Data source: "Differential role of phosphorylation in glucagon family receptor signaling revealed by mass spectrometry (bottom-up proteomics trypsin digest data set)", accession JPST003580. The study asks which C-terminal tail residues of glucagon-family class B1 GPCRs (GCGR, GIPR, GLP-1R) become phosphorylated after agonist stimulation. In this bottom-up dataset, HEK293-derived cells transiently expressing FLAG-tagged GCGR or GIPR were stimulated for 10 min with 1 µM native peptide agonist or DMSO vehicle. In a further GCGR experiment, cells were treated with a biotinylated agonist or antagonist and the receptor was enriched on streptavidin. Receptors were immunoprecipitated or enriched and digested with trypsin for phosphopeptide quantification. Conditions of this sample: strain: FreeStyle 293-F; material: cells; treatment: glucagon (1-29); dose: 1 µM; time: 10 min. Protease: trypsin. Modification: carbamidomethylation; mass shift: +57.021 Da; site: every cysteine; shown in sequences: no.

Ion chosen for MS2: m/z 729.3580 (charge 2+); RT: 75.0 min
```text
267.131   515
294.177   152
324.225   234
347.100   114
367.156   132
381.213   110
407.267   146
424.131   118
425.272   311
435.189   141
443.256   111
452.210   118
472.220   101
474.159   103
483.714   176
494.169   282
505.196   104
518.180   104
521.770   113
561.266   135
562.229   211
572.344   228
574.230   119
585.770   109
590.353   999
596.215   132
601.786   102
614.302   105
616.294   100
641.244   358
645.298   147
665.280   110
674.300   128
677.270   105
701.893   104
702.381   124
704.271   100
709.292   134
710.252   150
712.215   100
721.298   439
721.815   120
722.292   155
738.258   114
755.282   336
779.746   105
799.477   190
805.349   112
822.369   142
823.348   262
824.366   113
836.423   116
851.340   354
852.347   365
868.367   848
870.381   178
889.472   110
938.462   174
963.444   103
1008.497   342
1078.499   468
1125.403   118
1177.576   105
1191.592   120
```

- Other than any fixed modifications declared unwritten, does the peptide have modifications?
  No, there is none to report.

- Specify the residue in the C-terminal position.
  It is phenylalanine (F).

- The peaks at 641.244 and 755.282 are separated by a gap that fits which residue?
  Measured gap 114.038 versus residue mass 114.043: a match to asparagine (N).

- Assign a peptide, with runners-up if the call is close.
  #1 FCDAFNIPLITF (0.99)

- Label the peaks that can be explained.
  267.131 = y2 | 590.353 = y5 | 494.169 = b4 | 641.244 = b5 | 755.282 = b6 | 868.367 = b7 | 1078.499 = b9 | 1191.592 = b10 | 572.344 = y5-H2O | 799.477 = y7-H2O | 738.258 = b6-NH3 | 851.340 = b7-NH3 | 324.225 = IPL internal | 347.100 = CDA internal | 425.272 = PLIT internal | 852.347 = b7-NH3 M+1

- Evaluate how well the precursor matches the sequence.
  We calculate m/z 729.3603, so the error is -3.2 ppm.

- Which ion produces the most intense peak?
  The ion y5 accounts for m/z 590.353: the last 5 residues (PLITF), charge 1+.

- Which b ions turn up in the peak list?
  b4, b5, b6, b7, b9 and b10.